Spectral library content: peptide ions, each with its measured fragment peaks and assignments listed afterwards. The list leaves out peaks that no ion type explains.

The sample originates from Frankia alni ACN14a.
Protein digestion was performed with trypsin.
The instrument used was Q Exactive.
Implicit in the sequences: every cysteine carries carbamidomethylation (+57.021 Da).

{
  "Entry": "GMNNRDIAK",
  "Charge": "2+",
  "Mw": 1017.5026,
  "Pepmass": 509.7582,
  "mz_values": [86.097, 147.113, 129.102, 688.280, 130.086, 218.151, 872.402, 844.413, 161.075, 84.081, 112.087, 801.369, 830.448, 331.233, 200.139, 189.069, 813.415, 129.113, 101.108, 415.729, 104.053],
  "intensity_values": [1000, 679, 655, 542, 491, 387, 373, 332, 317, 281, 267, 248, 171, 145, 143, 119, 63, 44, 42, 39, 38],
  "assignment": ["immonium L/I", "y1", "y1-18", "b6", "y1-17", "y2", "b8", "a8", "a2", "immonium K-17", "immonium R-17", "b7", "y7", "y3", "y2-18", "b2", "y7-17", "immonium R", "immonium K", "y7^2+", "immonium M"]
}
ID confidence: 0.99

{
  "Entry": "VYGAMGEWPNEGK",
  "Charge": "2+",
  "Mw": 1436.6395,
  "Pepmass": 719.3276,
  "mz_values": [544.273, 235.144, 136.076, 320.161, 916.416, 1175.516, 730.353, 263.139, 1047.453, 292.129, 341.146, 221.092, 204.134, 527.243, 391.197, 526.264, 363.202, 333.177, 315.167, 129.103, 104.053, 447.221, 159.092, 260.106, 1118.501, 398.167, 147.113, 212.103, 859.390, 712.337, 318.111, 1338.577, 429.212, 423.170, 187.071, 524.229, 130.086, 841.392, 1158.499, 1157.506],
  "intensity_values": [1000, 782, 756, 446, 361, 329, 292, 256, 216, 193, 126, 122, 120, 118, 109, 96, 90, 83, 76, 75, 71, 68, 56, 55, 47, 47, 45, 44, 43, 43, 39, 35, 30, 29, 25, 24, 23, 23, 21, 20],
  "assignment": ["y5", "a2", "immonium Y", "b3", "y8", "y11", "y6", "b2", "y9", "int. YGA", "int. PNE", "int. YG", "y2", "y5-17", "b4", "y5-18", "a4", "y3", "y3-18", "y1-18", "immonium M", "y4", "immonium W", "int. GAM", "y10", "int. PNEG", "y1", "int. PN", "y7", "y6-18", "int. MGE", "y12", "y4-18", "int. YGAM", "int. GE", "y9^2+", "y1-17", "y7-18", "y11-17", "y11-18"]
}
ID confidence: 0.99